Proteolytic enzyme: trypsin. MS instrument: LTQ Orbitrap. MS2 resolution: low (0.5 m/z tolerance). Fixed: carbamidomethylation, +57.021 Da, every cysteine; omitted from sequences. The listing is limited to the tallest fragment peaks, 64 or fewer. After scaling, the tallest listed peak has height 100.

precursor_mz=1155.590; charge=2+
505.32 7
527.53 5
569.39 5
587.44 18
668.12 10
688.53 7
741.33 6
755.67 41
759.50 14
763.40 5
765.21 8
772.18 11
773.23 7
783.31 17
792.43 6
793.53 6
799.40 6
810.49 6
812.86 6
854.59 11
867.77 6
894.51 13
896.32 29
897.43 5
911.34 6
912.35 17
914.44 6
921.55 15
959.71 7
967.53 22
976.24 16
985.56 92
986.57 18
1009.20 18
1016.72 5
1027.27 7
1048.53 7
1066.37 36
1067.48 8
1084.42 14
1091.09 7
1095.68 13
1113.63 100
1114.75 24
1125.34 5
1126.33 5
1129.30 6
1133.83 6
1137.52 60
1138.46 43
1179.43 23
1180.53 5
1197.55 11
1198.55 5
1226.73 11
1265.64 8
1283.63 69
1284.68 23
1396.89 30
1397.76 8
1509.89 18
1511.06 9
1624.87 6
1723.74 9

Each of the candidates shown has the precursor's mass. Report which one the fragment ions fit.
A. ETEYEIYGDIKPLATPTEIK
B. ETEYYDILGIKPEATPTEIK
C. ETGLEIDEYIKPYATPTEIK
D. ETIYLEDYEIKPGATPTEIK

Chosen: B (ETEYYDILGIKPEATPTEIK).

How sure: 0.99
Peak identities: {"y5+": 587.44, "y6+": 688.53, "y7+": 759.50, "y9+": 985.56, "y10+": 1113.63, "y11+": 1226.73, "y12+": 1283.63, "y13+": 1396.89, "y14+": 1509.89, "y14++": 755.67, "y15+": 1624.87, "y16++": 894.51, "y17++": 976.24, "y19++": 1091.09, "b7+": 914.44, "b9+": 1084.42, "b10+": 1197.55, "b15+": 1723.74, "y5-H2O+": 569.39, "y7-H2O+": 741.33, "y10-H2O+": 1095.68, "y12-H2O+": 1265.64, "b4-H2O+": 505.32, "b5-H2O+": 668.12, "b6-H2O+": 783.31, "b7-H2O+": 896.32, "b9-H2O+": 1066.37, "b10-H2O+": 1179.43, "b7-H2O+ iso1": 897.43, "y9+ iso1": 986.57, "b9-H2O+ iso1": 1067.48, "y10+ iso1": 1114.75, "b10-H2O+ iso1": 1180.53, "b10+ iso1": 1198.55, "y12+ iso1": 1284.68, "y13+ iso1": 1397.76, "y14+ iso1": 1511.06}